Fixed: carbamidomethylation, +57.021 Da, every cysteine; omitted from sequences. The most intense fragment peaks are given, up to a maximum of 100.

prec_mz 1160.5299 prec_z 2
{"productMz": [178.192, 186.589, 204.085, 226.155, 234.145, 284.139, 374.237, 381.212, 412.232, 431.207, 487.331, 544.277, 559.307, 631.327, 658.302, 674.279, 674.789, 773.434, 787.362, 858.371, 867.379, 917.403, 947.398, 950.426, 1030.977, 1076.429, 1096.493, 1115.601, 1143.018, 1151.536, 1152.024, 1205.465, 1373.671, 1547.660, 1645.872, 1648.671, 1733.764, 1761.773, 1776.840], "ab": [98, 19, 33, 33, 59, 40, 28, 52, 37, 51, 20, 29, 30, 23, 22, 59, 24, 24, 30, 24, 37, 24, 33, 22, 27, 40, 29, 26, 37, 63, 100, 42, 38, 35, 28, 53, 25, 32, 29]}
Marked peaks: y2 234.145 | y3 381.212 | y4 544.277 | y6 787.362 | y7 947.398 | y8 1076.429 | y9 1205.465 | y12 1547.660 | y13 1648.671 | y14 1761.773 | y17++ 1096.493 | b2 226.155 | b3 412.232 | b4 559.307 | b6 773.434 | b9 1115.601 | b11 1373.671 | precursor-H2O++ 1151.536 | precursor-NH3++ 1152.024 | int(PW) 284.139 | int(PWF) 431.207
Top candidate: KPWFLTNEVEECENYFSK (99%)
Mods: only the fixed ones
Elemental formula: C106H150N24O33S
Monoisotopic mass: 2319.0518 Da
Error: -2.8 ppm
Intensity explained: 60%
Bond coverage: 13 of 17
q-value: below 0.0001
Source protein: NAD-capped RNA hydrolase NUDT12 (NUDT12, Q9BQG2)
Location: 106-123
Order taken from the database: N7-V9, E13-N14, S17-K18

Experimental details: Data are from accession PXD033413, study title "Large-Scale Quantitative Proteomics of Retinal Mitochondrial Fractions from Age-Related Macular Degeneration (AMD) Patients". The biological material was derived from Homo sapiens. Experimental condition: material: retinal pigment epithelium, organelle-enriched fraction; clinical group: early AMD (Minnesota Grading System stage 2). The digestion used trypsin. The peptides were measured on Orbitrap Fusion Lumos.